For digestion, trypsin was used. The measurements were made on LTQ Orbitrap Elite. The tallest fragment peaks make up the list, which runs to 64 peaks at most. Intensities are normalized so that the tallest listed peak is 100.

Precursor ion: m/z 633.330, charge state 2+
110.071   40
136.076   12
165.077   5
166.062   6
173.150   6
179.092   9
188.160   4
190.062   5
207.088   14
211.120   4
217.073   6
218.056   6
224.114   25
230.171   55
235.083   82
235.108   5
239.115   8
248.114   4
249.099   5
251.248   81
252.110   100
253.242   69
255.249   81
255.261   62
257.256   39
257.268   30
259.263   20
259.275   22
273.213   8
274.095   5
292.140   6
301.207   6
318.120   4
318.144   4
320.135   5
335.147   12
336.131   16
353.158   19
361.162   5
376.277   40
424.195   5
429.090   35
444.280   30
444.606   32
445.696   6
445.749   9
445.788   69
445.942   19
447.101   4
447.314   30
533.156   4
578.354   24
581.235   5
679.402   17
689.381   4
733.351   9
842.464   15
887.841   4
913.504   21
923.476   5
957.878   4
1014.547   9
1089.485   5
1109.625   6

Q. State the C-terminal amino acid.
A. K = lysine.

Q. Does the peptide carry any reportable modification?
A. Yes, the peptide bears a TMT 6/10/11-plex tag on K9.

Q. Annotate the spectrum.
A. b2 (252.110), b2-NH3 (235.083), cleaved tag (230.171), immonium H (110.071), y1 (376.277), y2 (447.314), a2 (224.114), y3 (578.354), y6 (913.504), b3 (353.158), y4 (679.402), b3-NH3 (336.131), y5 (842.464), b3-H2O (335.147), immonium Y (136.076), y7 (1014.547), b8++ (445.696), b4 (424.195)

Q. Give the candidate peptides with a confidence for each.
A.
  NHTAYTMAK[+229.1629]	confident, 99%

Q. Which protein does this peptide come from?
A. Hydroxysteroid dehydrogenase-like protein 2 (A0A3Q2CZ52), residues 164 to 172 (shared; other genes: 1).

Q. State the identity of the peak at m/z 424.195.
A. The peak at m/z 424.195 is b4: the first 4 residues (NHTA), charge 1+.

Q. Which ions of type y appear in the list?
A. y1, y2, y3, y4, y5, y6 and y7.

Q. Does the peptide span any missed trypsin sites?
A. Missed sites: 0.